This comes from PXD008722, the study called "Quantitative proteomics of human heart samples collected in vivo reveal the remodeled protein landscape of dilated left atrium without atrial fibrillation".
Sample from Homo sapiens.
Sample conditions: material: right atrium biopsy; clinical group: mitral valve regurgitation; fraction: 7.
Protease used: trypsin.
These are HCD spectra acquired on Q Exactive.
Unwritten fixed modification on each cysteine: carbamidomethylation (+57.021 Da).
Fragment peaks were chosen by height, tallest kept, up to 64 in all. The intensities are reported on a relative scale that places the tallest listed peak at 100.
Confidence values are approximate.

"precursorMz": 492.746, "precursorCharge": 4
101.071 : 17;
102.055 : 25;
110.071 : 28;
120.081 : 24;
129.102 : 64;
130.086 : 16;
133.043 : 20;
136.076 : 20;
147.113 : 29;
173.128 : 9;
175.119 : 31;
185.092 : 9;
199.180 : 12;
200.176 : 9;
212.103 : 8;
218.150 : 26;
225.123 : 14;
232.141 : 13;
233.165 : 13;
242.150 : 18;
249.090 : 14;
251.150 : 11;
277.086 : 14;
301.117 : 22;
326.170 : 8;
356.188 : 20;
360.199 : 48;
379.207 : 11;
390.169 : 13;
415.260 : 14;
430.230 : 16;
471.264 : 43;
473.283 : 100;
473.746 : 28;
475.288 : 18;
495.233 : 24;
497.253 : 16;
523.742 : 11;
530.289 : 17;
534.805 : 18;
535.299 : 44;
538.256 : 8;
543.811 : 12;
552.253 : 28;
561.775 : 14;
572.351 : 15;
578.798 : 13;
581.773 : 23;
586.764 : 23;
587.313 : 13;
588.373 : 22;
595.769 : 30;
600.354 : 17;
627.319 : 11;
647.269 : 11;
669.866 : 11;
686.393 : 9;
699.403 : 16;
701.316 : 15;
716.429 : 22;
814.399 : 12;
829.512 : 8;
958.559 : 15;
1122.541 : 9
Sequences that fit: {"EKLHAVN(deam)AEECNVLQGR": "very likely"}
Modifications: deamidation on N7 | Bond coverage: 8 of 16 | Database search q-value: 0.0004 | Protein match: Enoyl-CoA delta isomerase 2 (ECI2, O75521) | Observed mass: 1966.955 Da | Order taken from the database: E1-E9
Peaks accounted for:
| m/z | ion |
|---|---|
| 101.071 | imm. Q |
| 102.055 | a1 |
| 110.071 | imm. H |
| 133.043 | imm. C(cam) |
| 175.119 | y1 |
| 232.141 | y2 |
| 360.199 | y3 |
| 473.283 | y4 |
| 497.253 | b9^2 |
| 561.775 | b10^2 |
| 572.351 | y5 |
| 686.393 | y6 |
| 1122.541 | b10 |